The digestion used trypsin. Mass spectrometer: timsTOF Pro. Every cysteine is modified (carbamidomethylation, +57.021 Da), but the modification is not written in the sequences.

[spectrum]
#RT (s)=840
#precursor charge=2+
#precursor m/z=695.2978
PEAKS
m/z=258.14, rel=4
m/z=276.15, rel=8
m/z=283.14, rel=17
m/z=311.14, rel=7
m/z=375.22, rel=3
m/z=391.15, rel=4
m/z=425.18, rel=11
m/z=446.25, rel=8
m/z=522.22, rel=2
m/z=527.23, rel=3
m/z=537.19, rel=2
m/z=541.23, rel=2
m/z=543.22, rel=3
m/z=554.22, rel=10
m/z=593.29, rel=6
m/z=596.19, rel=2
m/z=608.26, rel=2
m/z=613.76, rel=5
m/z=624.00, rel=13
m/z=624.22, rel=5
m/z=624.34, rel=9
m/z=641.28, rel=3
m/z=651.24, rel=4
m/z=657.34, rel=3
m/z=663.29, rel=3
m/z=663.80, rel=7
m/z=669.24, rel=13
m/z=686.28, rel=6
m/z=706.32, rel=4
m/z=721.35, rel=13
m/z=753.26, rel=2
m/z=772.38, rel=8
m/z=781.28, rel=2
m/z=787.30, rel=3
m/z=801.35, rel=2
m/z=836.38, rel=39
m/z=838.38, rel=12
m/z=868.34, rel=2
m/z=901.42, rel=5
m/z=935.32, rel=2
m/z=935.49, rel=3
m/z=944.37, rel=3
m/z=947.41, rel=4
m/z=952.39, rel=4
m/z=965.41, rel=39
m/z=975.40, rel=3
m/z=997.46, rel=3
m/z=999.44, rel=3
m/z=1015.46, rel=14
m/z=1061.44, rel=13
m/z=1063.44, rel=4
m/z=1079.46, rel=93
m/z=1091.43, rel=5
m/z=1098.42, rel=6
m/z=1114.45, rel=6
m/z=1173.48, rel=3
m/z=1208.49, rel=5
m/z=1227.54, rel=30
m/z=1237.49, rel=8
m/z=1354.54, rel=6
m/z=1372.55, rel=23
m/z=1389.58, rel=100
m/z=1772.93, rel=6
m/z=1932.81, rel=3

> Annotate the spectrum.
y2 +EK (276.15), y3 +V (375.22), y4 +A (446.25), y5 +M[Oxidation] (593.29), y6 +Q (721.35), y7 +D (836.38), y8 +E (965.41), y9 +N (1079.46), y10++ +F (613.76), b2 +YF (311.14), b3 +N (425.18), b4 +E (554.22), b5 +D (669.24), b9 (1114.45), y2-H2O (258.14), y6-CH4SO (657.34), y8-CH4SO (901.42), y8-H2O (947.41), y9-CH4SO (1015.46), y9-H2O (1061.44), y10-H2O (1208.49), b4-NH3 (537.19), b5-H2O (651.24), a2 (283.14), parent-CH4SO++ (663.29), parent-H2O++ (686.28), parent (1389.58)

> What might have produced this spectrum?
YFNEDQM[Oxidation]AVEK (99%)

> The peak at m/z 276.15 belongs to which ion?
The m/z 276.15 peak is y2, meaning the last 2 residues (EK), charge 1+.

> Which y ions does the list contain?
y2, y3, y4, y5, y6, y7, y8, y9 and y10.